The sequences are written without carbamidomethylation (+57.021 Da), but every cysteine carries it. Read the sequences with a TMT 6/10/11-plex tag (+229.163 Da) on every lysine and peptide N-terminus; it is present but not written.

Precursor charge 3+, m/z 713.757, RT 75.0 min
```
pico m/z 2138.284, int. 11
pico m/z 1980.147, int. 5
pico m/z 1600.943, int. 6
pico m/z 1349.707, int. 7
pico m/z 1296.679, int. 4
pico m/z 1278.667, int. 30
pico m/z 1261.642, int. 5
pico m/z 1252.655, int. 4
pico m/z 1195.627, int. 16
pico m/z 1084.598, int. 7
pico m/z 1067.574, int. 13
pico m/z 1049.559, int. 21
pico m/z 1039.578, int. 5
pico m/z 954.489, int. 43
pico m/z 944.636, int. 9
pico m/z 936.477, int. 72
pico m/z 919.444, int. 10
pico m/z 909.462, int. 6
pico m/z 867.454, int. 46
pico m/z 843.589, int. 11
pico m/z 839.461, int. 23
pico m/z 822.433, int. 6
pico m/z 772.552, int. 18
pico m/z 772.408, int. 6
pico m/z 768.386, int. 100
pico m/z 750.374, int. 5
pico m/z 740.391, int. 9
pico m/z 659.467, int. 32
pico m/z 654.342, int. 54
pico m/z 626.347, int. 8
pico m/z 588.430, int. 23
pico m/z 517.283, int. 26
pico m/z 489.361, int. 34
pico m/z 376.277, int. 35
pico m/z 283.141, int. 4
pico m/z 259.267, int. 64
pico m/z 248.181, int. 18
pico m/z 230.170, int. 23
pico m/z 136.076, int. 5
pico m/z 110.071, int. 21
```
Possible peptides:
  SAEHNVSLQTALAVIK - 99%
Elemental formula: C89[13C]8H165N23[15N]2O28
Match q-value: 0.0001
Measured neutral mass: 2138.249 Da
Residues the ladder does not order: S1-E3
Assigned peaks:
| m/z | ion |
|---|---|
| 110.071 | imm H |
| 230.170 | intact tag |
| 376.277 | y1 |
| 489.361 | y2 |
| 517.283 | b3 |
| 588.430 | y3 |
| 626.347 | a4 |
| 654.342 | b4 |
| 659.467 | y4 |
| 740.391 | a5 |
| 750.374 | b5-H2O |
| 768.386 | b5 |
| 772.552 | y5 |
| 839.461 | a6 |
| 843.589 | y6 |
| 867.454 | b6 |
| 936.477 | b7-H2O |
| 944.636 | y7 |
| 954.489 | b7 |
| 1039.578 | a8 |
| 1049.559 | b8-H2O |
| 1067.574 | b8 |
| 1195.627 | b9 |
| 1278.667 | b10-H2O |
| 1296.679 | b10 |
| 1349.707 | b11-H2O |

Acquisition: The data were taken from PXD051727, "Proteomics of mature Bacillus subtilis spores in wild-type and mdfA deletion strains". The biological material was derived from Bacillus subtilis PY79. Spores lysed in 8 M urea, reduced with TCEP, alkylated with chloroacetamide, digested with LysC and trypsin, C18 desalted, TMT10plex labelled, high-pH reversed-phase fractionated into 8 fractions; nano-UPLC C18 with Orbitrap Fusion Lumos HCD data-dependent acquisition. Sample details: strain: PY79; material: mature spores; extract: high pH reversed-phase peptide fraction; fraction: 6. Cleavage enzyme: trypsin.